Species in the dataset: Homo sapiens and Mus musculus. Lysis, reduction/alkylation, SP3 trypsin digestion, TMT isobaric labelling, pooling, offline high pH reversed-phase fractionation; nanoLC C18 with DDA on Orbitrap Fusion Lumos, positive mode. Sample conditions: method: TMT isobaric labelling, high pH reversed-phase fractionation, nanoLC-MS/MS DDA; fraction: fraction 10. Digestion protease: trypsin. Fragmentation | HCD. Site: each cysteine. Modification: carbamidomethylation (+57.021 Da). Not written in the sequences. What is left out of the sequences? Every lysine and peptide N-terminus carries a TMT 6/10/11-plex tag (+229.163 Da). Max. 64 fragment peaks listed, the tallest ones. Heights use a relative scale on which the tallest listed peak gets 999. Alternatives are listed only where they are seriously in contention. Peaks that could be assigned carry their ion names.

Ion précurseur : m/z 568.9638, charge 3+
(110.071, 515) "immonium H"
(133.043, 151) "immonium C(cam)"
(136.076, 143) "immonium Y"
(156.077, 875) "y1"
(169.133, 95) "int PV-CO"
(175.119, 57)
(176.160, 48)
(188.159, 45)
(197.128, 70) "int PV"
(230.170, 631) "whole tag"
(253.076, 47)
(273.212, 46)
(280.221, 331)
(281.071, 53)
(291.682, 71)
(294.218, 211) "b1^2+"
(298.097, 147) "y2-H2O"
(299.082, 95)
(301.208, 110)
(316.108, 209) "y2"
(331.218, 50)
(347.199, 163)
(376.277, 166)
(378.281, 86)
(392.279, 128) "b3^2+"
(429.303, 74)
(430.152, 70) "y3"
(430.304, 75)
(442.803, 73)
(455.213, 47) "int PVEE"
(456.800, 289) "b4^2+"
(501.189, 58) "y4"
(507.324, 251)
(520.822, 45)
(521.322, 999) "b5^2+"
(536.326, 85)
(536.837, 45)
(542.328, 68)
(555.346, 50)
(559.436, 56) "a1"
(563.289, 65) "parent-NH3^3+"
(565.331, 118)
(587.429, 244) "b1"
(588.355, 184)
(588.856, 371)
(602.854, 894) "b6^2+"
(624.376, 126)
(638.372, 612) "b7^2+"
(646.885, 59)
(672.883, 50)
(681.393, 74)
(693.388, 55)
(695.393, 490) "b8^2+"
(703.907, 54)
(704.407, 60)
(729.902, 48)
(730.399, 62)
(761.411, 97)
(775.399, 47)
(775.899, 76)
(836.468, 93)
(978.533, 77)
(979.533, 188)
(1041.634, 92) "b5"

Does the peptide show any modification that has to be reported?
No, there is none to report.

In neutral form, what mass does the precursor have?
A neutral mass of 1703.870 Da follows from (m/z − 1.00728) × 3.

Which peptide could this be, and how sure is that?
KPVEEYANCH [confident]